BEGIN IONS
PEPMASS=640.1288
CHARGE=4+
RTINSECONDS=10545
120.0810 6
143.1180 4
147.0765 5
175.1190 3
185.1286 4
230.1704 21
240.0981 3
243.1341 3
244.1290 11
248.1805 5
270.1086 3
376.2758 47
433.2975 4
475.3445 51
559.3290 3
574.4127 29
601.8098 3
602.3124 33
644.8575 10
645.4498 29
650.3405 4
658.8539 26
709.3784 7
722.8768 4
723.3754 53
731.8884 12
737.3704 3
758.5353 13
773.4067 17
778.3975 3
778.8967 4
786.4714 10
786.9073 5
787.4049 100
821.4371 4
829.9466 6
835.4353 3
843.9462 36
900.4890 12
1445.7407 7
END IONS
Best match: [+229.1629]-TIDRETSGNLEQLLLAVVK[+229.1629] 0.99
Modifications: a TMT 6/10/11-plex tag on the N-terminus and a TMT 6/10/11-plex tag on K19; Error: -1.2 ppm; Intensity explained: 79%; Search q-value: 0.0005; Termini: one end was not made by the enzyme; Residues the ladder does not order: T1-D3, R4-N9
Fragment annotation: internal LA (185.1286); tag ion (230.1704); internal LE (243.1341); y1 (376.2758); y2 (475.3445); b3 (559.3290); y3 (574.4127); b9++ (602.3124); y4 (645.4498); b10-NH3++ (650.3405); b10++ (658.8539); b11++ (723.3754); y5 (758.5353); b12-H2O++ (778.3975); b12-NH3++ (778.8967); b12++ (787.4049); b13-NH3++ (835.4353); b13++ (843.9462); b14++ (900.4890); b11 (1445.7407)

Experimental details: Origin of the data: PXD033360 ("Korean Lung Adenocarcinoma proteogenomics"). Organism of origin: Homo sapiens. The sample: material: lung tissue; clinical group: never-smoker lung adenocarcinoma without EGFR or ALK alteration; extract: tryptic peptides, high-pH reversed-phase fraction, global proteome; fraction: 13. The sample was digested using trypsin. Instrument: Q Exactive; fragmentation: HCD.